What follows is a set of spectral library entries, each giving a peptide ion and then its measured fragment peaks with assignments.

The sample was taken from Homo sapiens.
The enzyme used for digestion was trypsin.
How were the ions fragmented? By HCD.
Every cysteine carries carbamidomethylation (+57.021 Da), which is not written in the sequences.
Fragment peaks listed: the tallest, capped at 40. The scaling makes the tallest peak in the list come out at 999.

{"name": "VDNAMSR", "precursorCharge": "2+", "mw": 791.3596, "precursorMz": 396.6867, "MZ": [60.045,69.046,70.066,72.082,74.061,84.045,84.082,86.097,87.056,99.056,110.072,116.071,117.067,120.082,129.103,130.087,143.082,145.061,147.113,161.092,169.098,173.129,175.120,187.108,215.104,240.135,258.145,260.198,276.156,335.183,387.190,393.192,464.233,498.230,516.233,534.242,578.276,604.335,647.329,693.300], "rel": [149,98,682,930,132,195,583,999,112,159,123,206,215,92,508,226,146,176,349,142,103,158,177,138,112,91,133,98,139,131,161,94,100,155,115,189,226,121,108,145], "ion": ["Imm-S","","","Imm-V","","","","","Imm-N","","","","","","","","","","","","","","y1","a2","b2","","","","","","","y3","y4","","","","y5","","","y6"]}
P(correct): 99%